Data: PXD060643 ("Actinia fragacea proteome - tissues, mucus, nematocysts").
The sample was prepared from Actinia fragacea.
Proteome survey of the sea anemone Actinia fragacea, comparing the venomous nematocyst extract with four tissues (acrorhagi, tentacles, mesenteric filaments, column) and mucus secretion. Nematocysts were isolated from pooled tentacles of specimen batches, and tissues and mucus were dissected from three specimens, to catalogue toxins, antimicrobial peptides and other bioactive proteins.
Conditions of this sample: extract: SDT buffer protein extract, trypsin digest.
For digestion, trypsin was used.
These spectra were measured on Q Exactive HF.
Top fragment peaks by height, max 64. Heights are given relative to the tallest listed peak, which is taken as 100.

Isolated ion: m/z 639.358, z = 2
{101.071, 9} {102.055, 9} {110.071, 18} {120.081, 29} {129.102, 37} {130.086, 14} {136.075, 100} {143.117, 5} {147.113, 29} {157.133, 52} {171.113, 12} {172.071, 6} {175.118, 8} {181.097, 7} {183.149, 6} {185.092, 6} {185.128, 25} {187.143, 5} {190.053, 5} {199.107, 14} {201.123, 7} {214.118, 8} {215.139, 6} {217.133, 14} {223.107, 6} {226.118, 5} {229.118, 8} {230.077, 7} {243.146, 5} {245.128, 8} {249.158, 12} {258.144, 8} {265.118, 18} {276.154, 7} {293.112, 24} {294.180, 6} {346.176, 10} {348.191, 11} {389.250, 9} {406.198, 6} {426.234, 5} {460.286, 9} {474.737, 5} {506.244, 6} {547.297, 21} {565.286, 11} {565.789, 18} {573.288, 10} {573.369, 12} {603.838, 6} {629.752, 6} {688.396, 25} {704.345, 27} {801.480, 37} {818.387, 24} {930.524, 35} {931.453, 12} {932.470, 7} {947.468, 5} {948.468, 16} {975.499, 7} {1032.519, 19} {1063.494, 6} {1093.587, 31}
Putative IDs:
* ALYELDLANKK (prob. 99%)
PTMs: none; Elemental formula: C58H96N14O18; Calculated mass: 1276.7027 Da; Bond coverage: 9 of 10; Protein: Major antigen-like (LOC116302483, A0A6P8IMP2); Position in protein: 2483-2493; Observed mass: 1276.701 Da; Stretches of unproven order: N9-K10
Ion assignments: 102.055 -> imm E | 129.102 -> y1-H2O | 130.086 -> y1-NH3 | 136.075 -> imm Y | 147.113 -> y1 | 157.133 -> a2 | 185.128 -> b2 | 201.123 -> int(LD-CO) | 229.118 -> int(LD) | 243.146 -> int(NK) | 265.118 -> int(YE-CO) | 293.112 -> int(YE) | 348.191 -> b3 | 389.250 -> y3 | 406.198 -> int(LYE) | 460.286 -> y4 | 547.297 -> y9++ | 573.369 -> y5 | 603.838 -> y10++ | 688.396 -> y6 | 801.480 -> y7 | 930.524 -> y8 | 1093.587 -> y9